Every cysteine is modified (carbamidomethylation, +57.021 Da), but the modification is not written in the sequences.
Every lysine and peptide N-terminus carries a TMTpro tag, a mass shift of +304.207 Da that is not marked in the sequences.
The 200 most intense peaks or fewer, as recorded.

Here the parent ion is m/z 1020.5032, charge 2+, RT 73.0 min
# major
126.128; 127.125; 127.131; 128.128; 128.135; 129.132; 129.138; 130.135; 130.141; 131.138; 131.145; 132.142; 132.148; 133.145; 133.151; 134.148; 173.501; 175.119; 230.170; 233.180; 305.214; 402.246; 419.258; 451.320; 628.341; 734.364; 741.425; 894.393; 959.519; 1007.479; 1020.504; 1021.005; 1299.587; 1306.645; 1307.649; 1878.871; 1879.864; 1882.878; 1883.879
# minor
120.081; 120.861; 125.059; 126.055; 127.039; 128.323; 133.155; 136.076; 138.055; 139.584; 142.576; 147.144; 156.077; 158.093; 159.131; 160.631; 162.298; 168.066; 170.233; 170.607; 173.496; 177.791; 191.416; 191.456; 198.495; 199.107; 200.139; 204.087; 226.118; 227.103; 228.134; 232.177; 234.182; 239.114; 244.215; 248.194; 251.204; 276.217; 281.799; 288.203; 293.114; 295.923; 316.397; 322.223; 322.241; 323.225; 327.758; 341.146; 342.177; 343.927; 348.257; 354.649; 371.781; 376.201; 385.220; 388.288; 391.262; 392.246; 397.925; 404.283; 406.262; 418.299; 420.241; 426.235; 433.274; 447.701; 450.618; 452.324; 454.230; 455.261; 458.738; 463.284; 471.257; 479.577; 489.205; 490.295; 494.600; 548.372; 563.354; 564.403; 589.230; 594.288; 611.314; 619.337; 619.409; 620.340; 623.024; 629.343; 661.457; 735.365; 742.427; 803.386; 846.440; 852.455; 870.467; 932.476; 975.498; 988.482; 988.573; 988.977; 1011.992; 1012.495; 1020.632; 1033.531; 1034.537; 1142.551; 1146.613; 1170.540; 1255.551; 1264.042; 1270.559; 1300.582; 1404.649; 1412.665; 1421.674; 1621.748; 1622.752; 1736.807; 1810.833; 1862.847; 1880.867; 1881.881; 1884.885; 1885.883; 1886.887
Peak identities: y1 = 175.119, y2 = 288.203, y3 = 402.246, y5 = 628.341, y6 = 741.425, y7 = 870.467, y8 = 1033.531, y9 = 1146.613, y10 = 1306.645, y11 = 1421.674, y13 = 1621.748, b1 = 419.258, b2 = 490.295, b3 = 619.337, b4 = 734.364, b5 = 894.393, b6 = 1007.479, b7 = 1170.540, b8 = 1299.587, b9 = 1412.665, y1-NH3 = 158.093, y3-NH3 = 385.220, y5-NH3 = 611.314, y7-H2O = 852.455, y11-NH3 = 1404.649, a1 = 391.262, a7 = 1142.551, prec-NH3++ = 1011.992, prec++ = 1020.504, int(PE-CO) = 199.107, int(NI-CO) = 200.139, int(PE) = 227.103, int(NI) = 228.134, int(YE) = 293.114, int(PEN) = 341.146, int(LPEN) = 454.230, immonium Y = 136.076, whole tag = 305.214, tag reporter = 126.128, tag reporter = 127.125, tag reporter = 127.131, tag reporter = 128.128, tag reporter = 128.135, tag reporter = 129.132, tag reporter = 129.138, tag reporter = 130.135, tag reporter = 130.141, tag reporter = 131.138, tag reporter = 131.145, tag reporter = 132.142, tag reporter = 132.148, tag reporter = 133.145, tag reporter = 133.151, tag reporter = 133.155, tag reporter = 134.148, b3 isotope = 620.340, y5 isotope = 629.343, b4 isotope = 735.365, y6 isotope = 742.427, prec-NH3++ isotope = 1012.495, prec++ isotope = 1021.005, y8 isotope = 1034.537, b8 isotope = 1300.582, y10 isotope = 1307.649, y13 isotope = 1622.752
Possible peptides: {"NAEDCLYELPENIR": "confident, 99%"}
PTMs: only the fixed ones
Error: -1.8 ppm
Intensity explained: 77%
Cleavages seen: 12 of 13
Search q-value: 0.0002
Observed mass: 2038.992 Da

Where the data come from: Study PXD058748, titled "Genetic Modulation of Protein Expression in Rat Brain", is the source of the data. The sample was sourced from Rattus norvegicus. Experimental condition: material: whole brain. Proteolysis was carried out with trypsin. These are HCD spectra acquired on Orbitrap Fusion.